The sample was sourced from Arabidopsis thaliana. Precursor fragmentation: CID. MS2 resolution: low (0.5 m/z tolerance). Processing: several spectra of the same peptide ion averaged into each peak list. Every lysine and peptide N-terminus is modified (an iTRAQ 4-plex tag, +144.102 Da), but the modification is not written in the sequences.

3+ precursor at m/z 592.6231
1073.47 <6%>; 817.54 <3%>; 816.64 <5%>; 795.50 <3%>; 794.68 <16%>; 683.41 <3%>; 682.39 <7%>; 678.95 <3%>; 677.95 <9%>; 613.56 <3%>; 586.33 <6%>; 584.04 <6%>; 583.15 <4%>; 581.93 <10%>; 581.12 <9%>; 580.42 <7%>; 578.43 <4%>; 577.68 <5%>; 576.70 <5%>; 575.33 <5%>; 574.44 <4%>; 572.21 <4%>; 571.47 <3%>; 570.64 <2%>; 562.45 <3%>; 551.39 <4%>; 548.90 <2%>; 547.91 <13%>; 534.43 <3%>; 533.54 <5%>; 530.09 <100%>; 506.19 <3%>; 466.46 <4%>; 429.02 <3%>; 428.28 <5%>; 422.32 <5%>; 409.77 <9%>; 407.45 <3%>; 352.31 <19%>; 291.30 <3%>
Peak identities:
y1 +K 291.30
y2 +M 422.32
y3 +E 551.39
y4 +M 682.39
y7 +DLY 1073.47
b5^2+ 352.31
b6^2+ +D 409.77
b7^2+ +L 466.46
b8^2+ +Y 547.91
b9^2+ +M 613.56
b10^2+ +E 677.95
y4 isotope 683.41
Likeliest peptide: TREGN(deam)DLYMEMK
Confidence: near certain
Mods: deamidation on N5; Intensity explained: 27%; Cleavages seen: 7 of 11; Species: Arabidopsis thaliana